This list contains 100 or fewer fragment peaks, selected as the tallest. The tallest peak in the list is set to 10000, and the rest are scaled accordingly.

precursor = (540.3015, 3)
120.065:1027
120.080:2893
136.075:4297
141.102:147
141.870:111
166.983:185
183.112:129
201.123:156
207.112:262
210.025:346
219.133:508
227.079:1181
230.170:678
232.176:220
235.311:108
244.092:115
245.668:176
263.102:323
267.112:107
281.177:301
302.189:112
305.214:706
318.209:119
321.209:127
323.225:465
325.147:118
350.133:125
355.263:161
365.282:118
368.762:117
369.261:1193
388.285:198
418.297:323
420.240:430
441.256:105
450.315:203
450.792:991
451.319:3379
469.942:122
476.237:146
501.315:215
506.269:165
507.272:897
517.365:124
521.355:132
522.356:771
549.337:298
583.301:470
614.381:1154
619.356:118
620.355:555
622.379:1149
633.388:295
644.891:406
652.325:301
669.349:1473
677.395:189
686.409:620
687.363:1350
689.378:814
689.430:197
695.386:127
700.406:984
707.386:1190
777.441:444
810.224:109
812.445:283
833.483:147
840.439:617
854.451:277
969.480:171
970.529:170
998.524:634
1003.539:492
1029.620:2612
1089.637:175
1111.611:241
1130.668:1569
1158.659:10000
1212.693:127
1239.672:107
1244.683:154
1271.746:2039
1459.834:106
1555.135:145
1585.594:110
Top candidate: [TMTpro]-SDLSFDQAK[TMTpro]
Certainty: firm, 98%
PTMs: a TMTpro tag on the N-terminus and a TMTpro tag on K9 | Monoisotopic mass: 1617.8859 Da | Mass error: -2.0 ppm | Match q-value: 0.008 | Neutral mass: 1617.883 Da
Fragment annotation:
| m/z | ion |
|---|---|
| 120.080 | imm. F |
| 305.214 | tag ion |
| 451.319 | y1 |
| 507.272 | b2 |
| 522.356 | y2 |
| 620.355 | b3 |
| 633.388 | y3-NH3 |
| 689.378 | b4-H2O |
| 707.386 | b4 |
| 854.451 | b5 |
| 969.480 | b6 |

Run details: Cleavage enzyme: trypsin. Instrument | Orbitrap Exploris 480. Peaks come from MaxQuant's processed lists, in which most multiply charged fragments are given as 1+.